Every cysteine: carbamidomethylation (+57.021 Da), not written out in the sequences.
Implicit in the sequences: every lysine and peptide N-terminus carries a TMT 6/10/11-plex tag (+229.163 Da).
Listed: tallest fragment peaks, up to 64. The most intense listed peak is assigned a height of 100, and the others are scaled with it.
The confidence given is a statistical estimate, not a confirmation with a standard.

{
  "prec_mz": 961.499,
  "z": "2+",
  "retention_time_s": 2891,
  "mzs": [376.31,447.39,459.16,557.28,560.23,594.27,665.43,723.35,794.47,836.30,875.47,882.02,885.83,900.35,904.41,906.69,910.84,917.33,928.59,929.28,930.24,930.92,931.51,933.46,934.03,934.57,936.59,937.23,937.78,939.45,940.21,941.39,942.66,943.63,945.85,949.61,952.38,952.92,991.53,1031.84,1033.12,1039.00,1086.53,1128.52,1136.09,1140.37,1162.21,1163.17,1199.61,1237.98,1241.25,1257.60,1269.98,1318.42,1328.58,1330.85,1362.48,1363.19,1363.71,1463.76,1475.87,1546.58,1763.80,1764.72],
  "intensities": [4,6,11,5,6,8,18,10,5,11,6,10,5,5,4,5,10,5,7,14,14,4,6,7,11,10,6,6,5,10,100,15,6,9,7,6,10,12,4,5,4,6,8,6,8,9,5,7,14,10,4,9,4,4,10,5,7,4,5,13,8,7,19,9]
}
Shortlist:
#1 NDTYLEYEAFAK: highly likely
Chemical formula: C83[13C]8H134N16[15N]2O27 | Monoisotopic mass: 1920.9875 Da | Bonds covered: 9 of 11 | Protein match: Nucleoside-specific channel-forming protein Tsx (tsx, P0A928) | Precursor neutral mass: 1920.983 Da | Residues whose order the peaks leave open: N1-D2, E6-Y7
Assigned peaks: 665.43 = y4 | 1199.61 = y8 | 1463.76 = y10 | 459.16 = b2 | 836.30 = b5 | 723.35 = b4 | 1328.58 = b9 | 952.38 = prec-H2O++ | 939.45 = y6-H2O | 1257.60 = b8 | 1475.87 = b10 | 594.27 = y3 | 1086.53 = y7 | 1546.58 = b11 | 447.39 = y2 | 1128.52 = b7 | 560.23 = b3 | 794.47 = y5 | 376.31 = y1

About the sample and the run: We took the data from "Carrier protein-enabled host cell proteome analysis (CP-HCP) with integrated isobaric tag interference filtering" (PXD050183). Species of origin: Escherichia coli. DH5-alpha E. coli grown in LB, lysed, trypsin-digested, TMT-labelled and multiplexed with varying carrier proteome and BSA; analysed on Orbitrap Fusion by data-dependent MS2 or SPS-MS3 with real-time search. Recorded for this sample: strain: DH5-alpha; material: cell lysate digest; medium: LB broth. The protease used was trypsin. Acquired on Orbitrap Fusion with CID. Fragments were measured at unit resolution, so match them within 0.5 m/z.